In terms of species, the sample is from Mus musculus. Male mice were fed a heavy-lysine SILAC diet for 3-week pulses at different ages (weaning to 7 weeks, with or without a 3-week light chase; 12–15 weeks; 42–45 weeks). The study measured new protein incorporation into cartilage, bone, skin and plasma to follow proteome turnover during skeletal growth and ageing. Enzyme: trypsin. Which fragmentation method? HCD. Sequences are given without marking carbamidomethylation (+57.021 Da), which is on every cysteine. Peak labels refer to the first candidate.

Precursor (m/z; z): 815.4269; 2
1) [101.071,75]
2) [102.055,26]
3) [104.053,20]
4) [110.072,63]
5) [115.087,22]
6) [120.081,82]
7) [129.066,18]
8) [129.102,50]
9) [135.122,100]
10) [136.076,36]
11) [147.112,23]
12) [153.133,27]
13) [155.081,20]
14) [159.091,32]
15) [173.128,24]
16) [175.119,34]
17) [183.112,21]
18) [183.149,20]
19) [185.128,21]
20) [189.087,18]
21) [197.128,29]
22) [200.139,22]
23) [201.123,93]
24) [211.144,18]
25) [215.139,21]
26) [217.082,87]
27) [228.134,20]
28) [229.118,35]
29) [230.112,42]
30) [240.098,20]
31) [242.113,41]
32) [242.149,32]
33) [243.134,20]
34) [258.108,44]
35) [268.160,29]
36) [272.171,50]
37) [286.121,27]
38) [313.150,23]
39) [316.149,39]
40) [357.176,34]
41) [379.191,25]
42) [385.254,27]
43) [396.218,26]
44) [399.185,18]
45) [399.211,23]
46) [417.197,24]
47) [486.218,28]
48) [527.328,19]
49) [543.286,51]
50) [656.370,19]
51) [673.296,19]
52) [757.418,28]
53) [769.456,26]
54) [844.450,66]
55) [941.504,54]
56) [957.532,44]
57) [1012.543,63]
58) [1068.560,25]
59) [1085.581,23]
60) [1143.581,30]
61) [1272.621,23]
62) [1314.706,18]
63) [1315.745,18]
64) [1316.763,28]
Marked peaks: y1+ +K(+6.02) 153.133; y2+ +D 268.160; y3+ +Q 396.218; y4+ +F 543.286; y5+ +L 656.370; y6+ +T 757.418; y7+ +S 844.450; y8+ +L 957.532; y11+ +TQQ 1314.706; b2+ +TD 217.082; b3+ +V 316.149; b4+ +T 417.197; y1-H2O+ 135.122; y3-NH3+ 379.191; y9-NH3+ 1068.560; b4-H2O+ 399.185; a2+ 189.087; imm. Q 101.071; imm. F 120.081
Ranked matches: {"TDVTQQLSTLFQDK(+6.02)": 0.99}
Chemical formula: C64[13C]6H114N18O26; Calculated mass: 1628.8353 Da; Error: +2.4 ppm; Bond coverage: 11 of 13; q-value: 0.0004; Protein: Apolipoprotein A-IV (Apoa4, P06728); Position in protein: 52-65; Protein's organism: Mus musculus; Residues the ladder does not order: T1-D2